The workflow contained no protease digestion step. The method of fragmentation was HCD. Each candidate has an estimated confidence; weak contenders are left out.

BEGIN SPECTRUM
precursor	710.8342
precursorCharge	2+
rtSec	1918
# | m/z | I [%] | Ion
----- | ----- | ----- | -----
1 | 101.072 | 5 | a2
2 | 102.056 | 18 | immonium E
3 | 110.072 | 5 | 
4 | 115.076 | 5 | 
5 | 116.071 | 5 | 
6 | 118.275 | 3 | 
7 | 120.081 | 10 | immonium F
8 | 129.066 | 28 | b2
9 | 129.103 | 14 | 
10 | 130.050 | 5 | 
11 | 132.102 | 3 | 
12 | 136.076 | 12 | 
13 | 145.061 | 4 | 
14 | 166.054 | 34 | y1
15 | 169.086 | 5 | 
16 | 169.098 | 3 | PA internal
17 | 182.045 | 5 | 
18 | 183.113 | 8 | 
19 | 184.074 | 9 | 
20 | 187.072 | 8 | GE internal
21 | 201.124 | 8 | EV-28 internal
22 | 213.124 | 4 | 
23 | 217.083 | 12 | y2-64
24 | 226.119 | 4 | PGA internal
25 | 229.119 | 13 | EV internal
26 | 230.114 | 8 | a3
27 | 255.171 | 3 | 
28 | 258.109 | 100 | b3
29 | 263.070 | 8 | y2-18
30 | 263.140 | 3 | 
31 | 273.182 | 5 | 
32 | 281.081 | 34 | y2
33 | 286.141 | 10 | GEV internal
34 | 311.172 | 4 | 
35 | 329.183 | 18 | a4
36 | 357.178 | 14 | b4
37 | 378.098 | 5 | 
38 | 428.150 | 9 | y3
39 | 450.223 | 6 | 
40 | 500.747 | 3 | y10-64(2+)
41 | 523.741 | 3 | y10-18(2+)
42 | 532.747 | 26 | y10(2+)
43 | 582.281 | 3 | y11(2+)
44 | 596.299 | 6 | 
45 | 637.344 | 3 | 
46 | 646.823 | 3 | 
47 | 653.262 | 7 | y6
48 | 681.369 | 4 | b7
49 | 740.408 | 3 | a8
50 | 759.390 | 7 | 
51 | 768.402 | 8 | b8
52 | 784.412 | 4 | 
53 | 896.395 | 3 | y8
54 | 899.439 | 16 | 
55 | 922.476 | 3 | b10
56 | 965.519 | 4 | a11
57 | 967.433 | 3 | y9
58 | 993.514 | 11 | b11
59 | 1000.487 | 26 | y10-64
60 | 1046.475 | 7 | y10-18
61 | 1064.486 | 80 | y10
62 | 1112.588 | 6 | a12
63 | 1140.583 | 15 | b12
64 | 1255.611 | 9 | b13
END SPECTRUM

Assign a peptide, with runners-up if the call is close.
AGEVPARSPGAFDM(ox), firm

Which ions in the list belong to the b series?
b2, b3, b4, b7, b8, b10, b11, b12 and b13.

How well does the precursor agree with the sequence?
theoretical_mz=710.8299; error=+6.0 ppm.

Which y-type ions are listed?
y1, y2, y3, y6, y8, y9, y10 and y11.